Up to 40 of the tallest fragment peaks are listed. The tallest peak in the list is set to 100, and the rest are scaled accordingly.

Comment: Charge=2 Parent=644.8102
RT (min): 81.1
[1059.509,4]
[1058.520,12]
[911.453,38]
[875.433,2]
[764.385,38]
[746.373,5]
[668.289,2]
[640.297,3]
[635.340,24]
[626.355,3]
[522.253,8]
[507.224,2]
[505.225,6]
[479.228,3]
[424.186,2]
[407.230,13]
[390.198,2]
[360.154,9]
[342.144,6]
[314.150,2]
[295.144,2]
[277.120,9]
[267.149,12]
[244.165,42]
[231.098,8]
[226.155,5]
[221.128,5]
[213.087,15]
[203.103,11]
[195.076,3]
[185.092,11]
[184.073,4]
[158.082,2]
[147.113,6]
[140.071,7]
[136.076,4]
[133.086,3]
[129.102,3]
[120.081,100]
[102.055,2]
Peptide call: ETFFELDYPK 0.99
Monoisotopic mass: 1287.6023 Da | Precursor error: +2.7 ppm | Bond coverage: 8 of 9 | Organism: Homo sapiens | Measured neutral mass: 1287.606 Da | Stretches of unproven order: E1-T2
Peak annotations:
[1059.509,4] = n/a
[1058.520,12] = y8
[911.453,38] = y7
[875.433,2] = n/a
[764.385,38] = y6
[746.373,5] = y6-H2O
[668.289,2] = n/a
[640.297,3] = n/a
[635.340,24] = y5
[626.355,3] = n/a
[522.253,8] = y4
[507.224,2] = b4-H2O
[505.225,6] = y4-NH3
[479.228,3] = n/a
[424.186,2] = internal-FFE
[407.230,13] = y3
[390.198,2] = y3-NH3
[360.154,9] = b3-H2O
[342.144,6] = n/a
[314.150,2] = n/a
[295.144,2] = internal-FF
[277.120,9] = internal-FE
[267.149,12] = internal-FF-CO
[244.165,42] = y2
[231.098,8] = b2
[226.155,5] = y2-H2O
[221.128,5] = n/a
[213.087,15] = b2-H2O
[203.103,11] = a2
[195.076,3] = n/a
[185.092,11] = n/a
[184.073,4] = n/a
[158.082,2] = n/a
[147.113,6] = y1
[140.071,7] = n/a
[136.076,4] = imm Y
[133.086,3] = n/a
[129.102,3] = y1-H2O
[120.081,100] = imm F
[102.055,2] = a1

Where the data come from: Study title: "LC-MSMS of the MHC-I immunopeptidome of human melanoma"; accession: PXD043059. The sample was obtained from Homo sapiens. The sample: extract: MHC class I immunoprecipitated peptides. Was there a digestion step? No, the peptides were measured without protease treatment. The instrument was orbitrap.